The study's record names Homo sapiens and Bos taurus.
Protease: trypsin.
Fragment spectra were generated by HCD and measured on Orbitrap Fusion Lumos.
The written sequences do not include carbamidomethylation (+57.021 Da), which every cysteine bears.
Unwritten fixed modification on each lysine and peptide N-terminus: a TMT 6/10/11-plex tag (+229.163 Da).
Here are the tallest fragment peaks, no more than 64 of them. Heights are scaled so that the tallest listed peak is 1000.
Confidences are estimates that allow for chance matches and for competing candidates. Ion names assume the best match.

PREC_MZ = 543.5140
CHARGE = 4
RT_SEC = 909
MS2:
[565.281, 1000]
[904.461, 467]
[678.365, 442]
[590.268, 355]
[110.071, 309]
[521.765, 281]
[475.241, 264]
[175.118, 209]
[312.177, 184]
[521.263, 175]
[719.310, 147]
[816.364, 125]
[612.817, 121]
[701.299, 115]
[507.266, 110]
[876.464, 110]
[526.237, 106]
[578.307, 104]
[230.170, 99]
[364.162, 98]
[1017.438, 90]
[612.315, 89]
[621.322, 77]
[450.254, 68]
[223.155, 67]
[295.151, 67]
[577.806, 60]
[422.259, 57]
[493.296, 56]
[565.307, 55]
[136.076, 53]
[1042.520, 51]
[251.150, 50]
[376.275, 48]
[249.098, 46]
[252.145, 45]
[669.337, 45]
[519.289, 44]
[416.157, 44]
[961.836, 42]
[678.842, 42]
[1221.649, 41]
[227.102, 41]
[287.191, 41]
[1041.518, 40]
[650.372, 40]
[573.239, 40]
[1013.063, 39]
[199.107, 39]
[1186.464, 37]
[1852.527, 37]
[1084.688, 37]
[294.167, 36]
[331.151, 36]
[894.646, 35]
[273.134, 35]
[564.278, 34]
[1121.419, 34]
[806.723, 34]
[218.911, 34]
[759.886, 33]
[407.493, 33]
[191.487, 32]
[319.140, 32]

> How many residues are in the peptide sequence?
Number of residues: 16.

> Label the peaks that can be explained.
y1+ +R	175.118
y2+ +H	312.177
y3+ +Y	475.241
y4+ +D	590.268
y5+ +E	719.310
y6+ +P	816.364
y8+ +SN	1017.438
b1+ +G	287.191
b2+ +Y	450.254
b3+ +D	565.281
b4+ +L	678.365
b6+ +PE	904.461
b7+ +H	1041.518
b7++	521.263
b8++ +I	577.806
b9++ +S	621.322
y2-H2O+	294.167
y2-NH3+	295.151
y4-NH3+	573.239
y5-H2O+	701.299
b9-H2O++	612.315
b10-H2O++	669.337
a2+	422.259
a4+	650.372
a6+	876.464
internal PE-CO	199.107
internal HI-CO	223.155
internal PE	227.102
internal HI	251.150
internal PEH	364.162
internal DYH	416.157
internal PEHIS	564.278
Imm-H	110.071
Imm-Y	136.076
whole tag	230.170
b9-H2O++ isotope	612.817
b7+ isotope	1042.520

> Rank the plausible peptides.
GYDLPEHISNPEDYHR
P(correct): 99%

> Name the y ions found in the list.
y1, y2, y3, y4, y5, y6 and y8.

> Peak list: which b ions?
b1, b2, b3, b4, b6, b7, b8 and b9.